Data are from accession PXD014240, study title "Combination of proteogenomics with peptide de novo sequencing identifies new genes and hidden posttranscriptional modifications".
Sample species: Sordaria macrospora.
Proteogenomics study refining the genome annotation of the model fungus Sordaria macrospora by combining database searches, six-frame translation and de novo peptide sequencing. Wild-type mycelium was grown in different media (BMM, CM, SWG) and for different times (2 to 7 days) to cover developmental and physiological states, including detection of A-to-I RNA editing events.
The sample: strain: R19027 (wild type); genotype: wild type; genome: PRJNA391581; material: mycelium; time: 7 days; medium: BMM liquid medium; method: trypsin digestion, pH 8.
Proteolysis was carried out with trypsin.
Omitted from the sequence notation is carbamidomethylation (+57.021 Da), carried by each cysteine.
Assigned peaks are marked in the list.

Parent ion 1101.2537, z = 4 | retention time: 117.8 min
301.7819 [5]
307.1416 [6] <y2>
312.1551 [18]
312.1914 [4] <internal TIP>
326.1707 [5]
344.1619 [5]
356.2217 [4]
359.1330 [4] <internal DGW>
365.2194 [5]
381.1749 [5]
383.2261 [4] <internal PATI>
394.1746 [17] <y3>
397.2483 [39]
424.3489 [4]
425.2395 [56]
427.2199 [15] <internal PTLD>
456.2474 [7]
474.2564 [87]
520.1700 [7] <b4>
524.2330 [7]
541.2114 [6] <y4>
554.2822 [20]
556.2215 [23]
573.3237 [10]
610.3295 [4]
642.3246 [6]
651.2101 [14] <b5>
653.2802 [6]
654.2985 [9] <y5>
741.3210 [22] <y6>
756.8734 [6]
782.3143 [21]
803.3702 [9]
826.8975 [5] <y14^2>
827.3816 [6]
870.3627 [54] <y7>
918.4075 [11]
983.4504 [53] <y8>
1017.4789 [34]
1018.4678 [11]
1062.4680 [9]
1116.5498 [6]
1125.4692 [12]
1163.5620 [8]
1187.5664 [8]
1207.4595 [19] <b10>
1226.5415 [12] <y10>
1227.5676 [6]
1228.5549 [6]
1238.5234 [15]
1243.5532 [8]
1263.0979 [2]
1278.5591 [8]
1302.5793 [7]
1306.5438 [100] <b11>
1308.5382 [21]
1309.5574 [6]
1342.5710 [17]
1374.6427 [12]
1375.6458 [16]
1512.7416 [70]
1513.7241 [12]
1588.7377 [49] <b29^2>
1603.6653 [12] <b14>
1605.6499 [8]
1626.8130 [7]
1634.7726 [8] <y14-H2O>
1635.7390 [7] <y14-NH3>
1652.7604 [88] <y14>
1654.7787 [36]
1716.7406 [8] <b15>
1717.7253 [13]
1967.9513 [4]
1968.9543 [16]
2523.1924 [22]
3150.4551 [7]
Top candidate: (ac)-M(ox)DTNMEDVGRVPAELSSSNFEPATIPTLDGWIESLM(ox)SCK
Confidence: low, 55%
Alternatives: (ac)-MDTNM(ox)EDVGRVPAELSSSNFEPATIPTLDGWIESLM(ox)SCK (very low, 35%)
Protein: Serine/threonine-protein phosphatase (SMACR_04756, A0A8S9A0V7); Protein positions: 1-39; Taxon: Sordaria macrospora; Precursor neutral mass: 4400.986 Da